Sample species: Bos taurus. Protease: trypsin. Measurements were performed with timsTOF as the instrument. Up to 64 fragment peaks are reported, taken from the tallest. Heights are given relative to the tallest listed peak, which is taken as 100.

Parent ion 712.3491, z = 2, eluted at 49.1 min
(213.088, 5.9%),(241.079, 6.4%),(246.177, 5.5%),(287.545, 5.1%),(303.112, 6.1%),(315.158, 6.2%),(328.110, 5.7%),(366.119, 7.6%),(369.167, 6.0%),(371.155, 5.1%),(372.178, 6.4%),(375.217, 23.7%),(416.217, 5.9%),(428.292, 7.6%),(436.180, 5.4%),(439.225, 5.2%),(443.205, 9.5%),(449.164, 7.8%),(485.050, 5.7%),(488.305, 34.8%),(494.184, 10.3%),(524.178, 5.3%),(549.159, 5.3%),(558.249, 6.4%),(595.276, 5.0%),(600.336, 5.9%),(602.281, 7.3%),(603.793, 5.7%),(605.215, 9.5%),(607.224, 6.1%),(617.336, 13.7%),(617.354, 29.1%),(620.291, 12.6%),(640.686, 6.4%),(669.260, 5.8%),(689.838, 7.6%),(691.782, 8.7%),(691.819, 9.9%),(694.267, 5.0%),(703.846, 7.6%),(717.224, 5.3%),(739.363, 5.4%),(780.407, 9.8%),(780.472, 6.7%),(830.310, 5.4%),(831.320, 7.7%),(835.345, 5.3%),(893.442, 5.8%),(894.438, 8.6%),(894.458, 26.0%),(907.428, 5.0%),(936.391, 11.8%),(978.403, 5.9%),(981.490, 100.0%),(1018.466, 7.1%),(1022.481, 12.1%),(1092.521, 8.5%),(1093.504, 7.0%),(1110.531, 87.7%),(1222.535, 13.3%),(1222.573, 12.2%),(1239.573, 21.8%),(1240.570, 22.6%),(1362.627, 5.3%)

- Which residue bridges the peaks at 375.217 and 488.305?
  The difference is 113.088, which corresponds to leucine or isoleucine (L/I), residue mass 113.084.

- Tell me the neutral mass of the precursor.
  The m/z less the proton mass (1.00728), all multiplied by 2, is 1422.684 Da.

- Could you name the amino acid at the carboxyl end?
  Lysine (K)

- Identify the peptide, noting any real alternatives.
  ALEESNYELEVK, probability 99%

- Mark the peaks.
  246.18 y2, 375.22 y3, 488.31 y4, 617.35 y5, 780.41 y6, 894.46 y7, 981.49 y8, 1110.53 y9, 1239.57 y10, 620.29 y10^2, 936.39 b8, 439.23 y7-NH3^2, 1092.52 y9-H2O, 1093.50 y9-NH3, 1222.54 y10-NH3, 703.85 parent-NH3^2, 372.18 int LEE, 494.18 int ESNY, 1240.57 y10 iso1

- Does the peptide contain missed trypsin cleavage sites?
  Count: 0.

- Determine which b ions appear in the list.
  b8.

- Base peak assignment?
  The ion observed at m/z 981.490 is y8. It represents the last 8 residues (SNYELEVK), charge 1+.